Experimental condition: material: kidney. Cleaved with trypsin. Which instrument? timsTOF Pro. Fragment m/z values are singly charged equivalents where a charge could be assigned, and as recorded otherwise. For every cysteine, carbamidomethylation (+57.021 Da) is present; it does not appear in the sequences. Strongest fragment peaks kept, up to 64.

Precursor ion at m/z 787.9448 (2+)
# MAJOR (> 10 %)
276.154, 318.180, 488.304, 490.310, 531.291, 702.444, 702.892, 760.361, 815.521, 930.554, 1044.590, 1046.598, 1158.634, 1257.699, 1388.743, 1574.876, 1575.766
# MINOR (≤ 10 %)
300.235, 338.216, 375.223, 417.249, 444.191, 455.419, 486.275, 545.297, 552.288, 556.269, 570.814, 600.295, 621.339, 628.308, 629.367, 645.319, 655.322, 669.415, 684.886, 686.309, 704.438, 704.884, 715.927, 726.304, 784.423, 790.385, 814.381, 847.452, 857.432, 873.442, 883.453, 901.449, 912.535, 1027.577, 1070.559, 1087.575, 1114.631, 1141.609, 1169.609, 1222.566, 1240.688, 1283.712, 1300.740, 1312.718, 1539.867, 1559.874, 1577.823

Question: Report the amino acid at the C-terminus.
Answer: Residue: lysine (K).

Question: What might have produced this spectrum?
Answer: GLFVNNDLK(+86.04)LVEK
Assignment confidence: very likely

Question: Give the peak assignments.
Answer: 1158.634 is y9, 1574.876 is precursor, 1044.590 is y8, 702.892 is y11++, 1257.699 is y10, 815.521 is y6, 488.304 is y4, 930.554 is y7, 318.180 is b3, 276.154 is y2, 702.444 is y5, 531.291 is b5, 760.361 is b7, 375.223 is y3, 873.442 is b8, 417.249 is b4, 628.308 is b6-NH3, 912.535 is y7-H2O, 1087.575 is b9, 1141.609 is y9-NH3, 570.814 is y9-H2O++

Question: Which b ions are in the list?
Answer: b3, b4, b5, b7, b8 and b9.

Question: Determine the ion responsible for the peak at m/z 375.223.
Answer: m/z 375.223 = y3; the last 3 residues (VEK), charge 1+.